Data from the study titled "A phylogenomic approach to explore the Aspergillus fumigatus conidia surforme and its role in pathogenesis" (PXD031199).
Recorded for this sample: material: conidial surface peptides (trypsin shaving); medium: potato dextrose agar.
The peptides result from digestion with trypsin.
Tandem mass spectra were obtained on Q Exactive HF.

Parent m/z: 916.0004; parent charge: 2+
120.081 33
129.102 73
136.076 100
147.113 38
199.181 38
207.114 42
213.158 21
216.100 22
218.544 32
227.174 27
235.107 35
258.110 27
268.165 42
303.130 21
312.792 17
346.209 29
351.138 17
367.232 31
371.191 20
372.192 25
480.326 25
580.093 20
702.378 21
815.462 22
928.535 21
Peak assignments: 147.113 = y1 +K, 346.209 = y3 +AQ, 702.378 = y6 +QEV, 815.462 = y7 +L, 235.107 = b2 +YA, 129.102 = y1-18, 207.114 = a2, 268.165 = int(PGI), 303.130 = int(TNS), 367.232 = int(PGIV), 371.191 = int(LQE), 136.076 = Imm-Y
Candidate: YATNSPGIVLLQEVAQK
How sure: 90%
Modifications: none
Explained intensity: 59%
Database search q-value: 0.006